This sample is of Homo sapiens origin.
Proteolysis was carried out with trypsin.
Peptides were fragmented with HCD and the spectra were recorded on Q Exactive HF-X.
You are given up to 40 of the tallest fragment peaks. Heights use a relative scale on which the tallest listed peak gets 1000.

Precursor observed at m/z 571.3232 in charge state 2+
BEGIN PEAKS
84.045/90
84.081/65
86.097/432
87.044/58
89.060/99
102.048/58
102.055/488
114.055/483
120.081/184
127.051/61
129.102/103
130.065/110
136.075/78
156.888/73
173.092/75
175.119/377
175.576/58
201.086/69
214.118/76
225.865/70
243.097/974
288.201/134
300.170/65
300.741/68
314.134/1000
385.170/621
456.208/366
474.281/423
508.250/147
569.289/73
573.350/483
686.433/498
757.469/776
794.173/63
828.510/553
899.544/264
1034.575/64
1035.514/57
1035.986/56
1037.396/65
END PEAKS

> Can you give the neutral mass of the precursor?
(m/z − 1.00728) × 2 = 1140.632 Da.

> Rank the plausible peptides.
{"(ac)-AEAAALVWIR": "99%"}

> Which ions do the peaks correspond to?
[(314.13, "b3"), (243.10, "b2"), (757.47, "y6"), (385.17, "b4"), (828.51, "y7"), (686.43, "y5"), (102.06, "imm E"), (114.06, "b1"), (573.35, "y4"), (86.10, "imm L/I"), (474.28, "y3"), (175.12, "y1"), (456.21, "b5"), (899.54, "y8"), (288.20, "y2"), (84.05, "imm E-H2O"), (214.12, "internal-AAA"), (173.09, "internal-EA-CO"), (569.29, "b6"), (201.09, "internal-EA"), (300.17, "internal-WI")]

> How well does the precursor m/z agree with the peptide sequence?
Calculated m/z: 571.3218; error: +2.4 ppm.